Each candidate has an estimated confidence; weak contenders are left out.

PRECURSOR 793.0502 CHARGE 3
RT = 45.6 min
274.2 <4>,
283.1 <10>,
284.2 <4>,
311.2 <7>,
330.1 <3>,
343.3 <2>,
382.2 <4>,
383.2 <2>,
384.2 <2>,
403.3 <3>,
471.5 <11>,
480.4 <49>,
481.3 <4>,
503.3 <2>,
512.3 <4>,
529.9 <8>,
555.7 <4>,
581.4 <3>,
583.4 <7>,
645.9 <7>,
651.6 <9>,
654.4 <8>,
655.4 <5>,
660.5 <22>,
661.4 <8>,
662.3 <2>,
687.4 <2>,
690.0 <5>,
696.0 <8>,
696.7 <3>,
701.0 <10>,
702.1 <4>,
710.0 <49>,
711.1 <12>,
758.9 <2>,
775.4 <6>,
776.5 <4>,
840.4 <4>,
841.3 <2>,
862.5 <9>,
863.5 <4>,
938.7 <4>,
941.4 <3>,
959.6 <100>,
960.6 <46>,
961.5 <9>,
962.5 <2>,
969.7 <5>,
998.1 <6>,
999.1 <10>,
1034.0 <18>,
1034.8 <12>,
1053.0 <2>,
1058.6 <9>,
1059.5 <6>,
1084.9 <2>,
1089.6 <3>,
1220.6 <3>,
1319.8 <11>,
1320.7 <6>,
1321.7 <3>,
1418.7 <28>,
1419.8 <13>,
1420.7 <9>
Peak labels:
ion	m/z
y2+	274.2
y3+	403.3
y7+	775.4
y8+	862.5
y9+	959.6
y9++	480.4
y10+	1058.6
y10++	529.9
b3+	330.1
b11+	1220.6
b12+	1319.8
b13+	1418.7
b13++	710.0
b18++	938.7
b12-H2O++	651.6
b13-H2O++	701.0
y6+ or b12++	660.5
y8+ iso1	863.5
y9+ iso1	960.6
y10+ iso1	1059.5
b12+ iso1	1320.7
b13+ iso1	1419.8
Putative IDs:
1. AEEYGSHPTTFVVPSDGTVEVR | 0.90
Formula: C104H157N27O37; Calculated monoisotopic mass: 2376.1234 Da; Error: +2.3 ppm; Bond coverage: 9 of 21; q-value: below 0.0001; Taxon: Cutibacterium granulosum; Order not fixed by the main ion series: A1-E3, Y4-F11, D16-T18, V21-R22

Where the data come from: Organism(s): Cutibacterium granulosum DSM 20700. Proteolytic enzyme: trypsin. The fragmentation method was CID, and the measurements were made on Orbitrap Fusion Lumos. Fragment m/z values are accurate only to about 0.5.